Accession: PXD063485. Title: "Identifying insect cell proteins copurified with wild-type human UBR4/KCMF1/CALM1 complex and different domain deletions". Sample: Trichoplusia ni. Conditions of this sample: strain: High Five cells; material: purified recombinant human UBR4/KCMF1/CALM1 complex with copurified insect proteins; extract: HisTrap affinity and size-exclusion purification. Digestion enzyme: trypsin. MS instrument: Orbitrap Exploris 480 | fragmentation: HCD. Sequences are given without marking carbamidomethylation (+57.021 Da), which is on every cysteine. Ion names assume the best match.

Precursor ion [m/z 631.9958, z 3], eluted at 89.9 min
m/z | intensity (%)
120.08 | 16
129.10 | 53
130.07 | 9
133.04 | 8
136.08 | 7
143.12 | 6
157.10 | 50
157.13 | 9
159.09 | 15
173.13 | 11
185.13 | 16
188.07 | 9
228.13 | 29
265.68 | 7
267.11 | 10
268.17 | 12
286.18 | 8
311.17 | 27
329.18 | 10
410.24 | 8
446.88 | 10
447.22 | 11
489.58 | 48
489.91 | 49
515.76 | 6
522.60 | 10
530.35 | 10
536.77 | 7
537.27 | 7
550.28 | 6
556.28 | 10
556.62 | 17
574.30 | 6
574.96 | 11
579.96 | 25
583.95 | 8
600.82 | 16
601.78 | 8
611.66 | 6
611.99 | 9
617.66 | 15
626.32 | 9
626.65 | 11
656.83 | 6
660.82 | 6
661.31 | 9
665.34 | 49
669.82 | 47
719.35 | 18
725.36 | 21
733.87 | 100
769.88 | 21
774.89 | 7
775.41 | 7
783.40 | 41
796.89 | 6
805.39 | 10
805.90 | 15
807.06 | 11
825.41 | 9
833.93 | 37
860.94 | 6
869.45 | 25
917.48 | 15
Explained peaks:
| m/z | ion |
|---|---|
| 120.08 | immonium F |
| 129.10 | a1 |
| 157.10 | b1 |
| 228.13 | b2 |
| 265.68 | y4^2 |
| 267.11 | internal HE |
| 311.17 | b3-18 |
| 329.18 | b3 |
| 410.24 | b4-18 |
| 522.60 | y12^3 |
| 530.35 | y4 |
| 556.28 | y13^3 |
| 556.62 | y13^3+i |
| 579.96 | y14^3 |
| 600.82 | y9^2 |
| 626.32 | p-17^3 |
| 626.65 | p-17^3+i |
| 665.34 | y10^2 |
| 725.36 | y11-17^2 |
| 733.87 | y11^2 |
| 774.89 | y12-17^2 |
| 783.40 | y12^2 |
| 825.41 | y13-17^2 |
| 833.93 | y13^2 |
| 869.45 | y14^2 |
Match: [+43.0058]-LATVHEFNFFDRARK
Match probability: 85%
Other possibilities: nothing close
Modified residues: carbamylation on the N-terminus
Calculated monoisotopic mass: 1892.9646 Da
Error: +0.5 ppm
Bond coverage: 7 of 14
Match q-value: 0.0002
Neutral mass: 1892.966 Da